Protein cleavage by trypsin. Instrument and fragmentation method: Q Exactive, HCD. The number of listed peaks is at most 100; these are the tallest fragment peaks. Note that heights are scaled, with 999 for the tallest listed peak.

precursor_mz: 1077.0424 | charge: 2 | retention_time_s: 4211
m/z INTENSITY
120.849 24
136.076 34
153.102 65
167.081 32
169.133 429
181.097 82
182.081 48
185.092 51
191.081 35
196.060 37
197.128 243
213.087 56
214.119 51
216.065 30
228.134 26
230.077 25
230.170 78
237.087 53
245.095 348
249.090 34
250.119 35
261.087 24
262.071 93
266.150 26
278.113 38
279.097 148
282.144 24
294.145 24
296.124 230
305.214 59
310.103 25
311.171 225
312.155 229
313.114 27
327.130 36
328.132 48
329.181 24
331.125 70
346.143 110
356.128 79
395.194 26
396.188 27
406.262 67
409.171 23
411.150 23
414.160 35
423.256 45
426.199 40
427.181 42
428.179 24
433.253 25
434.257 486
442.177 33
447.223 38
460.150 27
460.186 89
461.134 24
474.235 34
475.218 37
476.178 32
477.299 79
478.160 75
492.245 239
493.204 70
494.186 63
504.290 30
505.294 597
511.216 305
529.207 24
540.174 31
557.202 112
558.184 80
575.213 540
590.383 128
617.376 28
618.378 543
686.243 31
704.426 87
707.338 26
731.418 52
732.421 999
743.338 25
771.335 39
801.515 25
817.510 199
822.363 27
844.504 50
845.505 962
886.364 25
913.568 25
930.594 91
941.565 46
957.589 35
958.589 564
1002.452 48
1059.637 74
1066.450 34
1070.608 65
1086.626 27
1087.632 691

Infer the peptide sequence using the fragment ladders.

The precursor sits at m/z 1077.0424 with charge 2+, so the neutral mass is 2152.070 Da.

Beginning at water plus a proton (19.018), read the y ions from the C-terminus:
y1 182.081: +163.063 = Y
y2 296.124: +114.043 = N
y3 395.194: +99.070 = V
y4 492.245: +97.051 = P
y ion 822.363: +330.118 = a gap of unknown composition
y ion 1066.450: +244.087 = a mass that would fit D + E, or M(+15.99) + P
MH+ exceeds the last y ion by 1086.63, corresponding to a gap of unknown composition

Series: b; read from: N-terminus; start: a proton (1.007):
b1 434.257: +433.250 = E with the terminal +304.21
b2 505.294: +71.037 = A
b3 618.378: +113.084 = L/I
b4 732.421: +114.043 = N
b5 845.505: +113.084 = L/I
b6 958.589: +113.084 = L/I
b7 1087.632: +129.043 = E

Result: [TMTpro]-EALNLLE<244.087><330.118>PVNY, incomplete where a mass is shown. Mass does not tell L from I, so L stands for either.

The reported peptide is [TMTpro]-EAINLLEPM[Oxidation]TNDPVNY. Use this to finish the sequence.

PM[Oxidation] weighs 244.088, for the gap of 244.087.
TND weighs 330.118, for the gap of 330.118.
Peptide mass: 2152.068 Da (calculated).

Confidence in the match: 0.98
Fragment assignments:
- y1, 182.081
- y2, 296.124
- y3, 395.194
- y4, 492.245
- y7, 822.363
- y9, 1066.450
- b1, 434.257
- b2, 505.294
- b3, 618.378
- b4, 732.421
- b5, 845.505
- b6, 958.589
- b7, 1087.632
- y2-H2O, 278.113
- y2-NH3, 279.097
- y4-H2O, 474.235
- y4-NH3, 475.218
- y9-CH4SO, 1002.452
- b6-NH3, 941.565
- b7-NH3, 1070.608
- a1, 406.262
- a2, 477.299
- a3, 590.383
- a4, 704.426
- a5, 817.510
- a6, 930.594
- a7, 1059.637
- internal PV-CO, 169.133
- internal DP-CO, 185.092
- internal PV, 197.128
- internal DP, 213.087
- internal VN, 214.119
- internal IN, 228.134
- internal ND, 230.077
- internal PM[Oxidation], 245.095
- internal M[Oxidation]T, 249.090
- internal PVN, 311.171
- internal DPV, 312.155
- internal TND-H2O, 313.114
- internal NDP, 327.130
- internal PM[Oxidation]T-H2O, 328.132
- internal TND, 331.125
- internal PM[Oxidation]T, 346.143
- internal NDPV, 426.199
- internal TNDP, 428.179
- internal PM[Oxidation]TN, 460.186
- internal M[Oxidation]TND, 478.160
- internal PM[Oxidation]TND, 575.213
- imm Y, 136.076
- cleaved tag, 305.214